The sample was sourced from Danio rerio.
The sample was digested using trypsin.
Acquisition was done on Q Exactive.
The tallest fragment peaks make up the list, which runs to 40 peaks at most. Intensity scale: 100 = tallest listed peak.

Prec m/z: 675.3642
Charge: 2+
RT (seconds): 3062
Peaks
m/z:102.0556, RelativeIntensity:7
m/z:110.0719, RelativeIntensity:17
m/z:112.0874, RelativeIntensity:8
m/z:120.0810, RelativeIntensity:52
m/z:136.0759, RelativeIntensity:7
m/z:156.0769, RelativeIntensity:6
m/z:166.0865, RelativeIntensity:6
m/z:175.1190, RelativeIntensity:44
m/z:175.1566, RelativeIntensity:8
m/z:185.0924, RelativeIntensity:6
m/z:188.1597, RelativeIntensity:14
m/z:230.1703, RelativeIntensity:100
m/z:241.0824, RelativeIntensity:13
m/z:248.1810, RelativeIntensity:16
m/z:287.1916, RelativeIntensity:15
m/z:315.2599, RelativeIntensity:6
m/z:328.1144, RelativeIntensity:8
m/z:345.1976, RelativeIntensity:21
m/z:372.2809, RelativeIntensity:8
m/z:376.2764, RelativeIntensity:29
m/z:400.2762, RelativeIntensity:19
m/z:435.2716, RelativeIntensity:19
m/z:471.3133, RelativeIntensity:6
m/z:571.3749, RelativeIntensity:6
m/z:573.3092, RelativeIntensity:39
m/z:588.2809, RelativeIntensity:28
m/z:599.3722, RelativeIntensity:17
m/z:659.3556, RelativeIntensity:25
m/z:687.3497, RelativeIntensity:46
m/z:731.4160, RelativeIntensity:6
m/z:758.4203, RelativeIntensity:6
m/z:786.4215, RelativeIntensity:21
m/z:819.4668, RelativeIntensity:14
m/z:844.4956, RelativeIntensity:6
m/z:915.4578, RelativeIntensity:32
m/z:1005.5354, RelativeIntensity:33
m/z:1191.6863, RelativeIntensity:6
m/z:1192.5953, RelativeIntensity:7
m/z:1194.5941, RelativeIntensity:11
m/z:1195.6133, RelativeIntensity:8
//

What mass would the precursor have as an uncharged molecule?
1348.714 Da, the result of (m/z minus 1.00728) times 2.

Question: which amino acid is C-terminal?
R (arginine).

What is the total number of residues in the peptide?
The peptide has 10 residues.

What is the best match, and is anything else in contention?
1) [TMT6plex]-DGEGVVEFLR, 0.99

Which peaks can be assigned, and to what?
230.17 [cleaved tag], 120.08 [immonium F], 687.35 [b5], 175.12 [y1], 1005.54 [y9], 915.46 [b7], 588.28 [b4], 659.36 [a5], 786.42 [b6], 345.20 [b1], 435.27 [y3], 819.47 [y7], 112.09 [immonium R-NH3], 102.06 [immonium E], 758.42 [a6]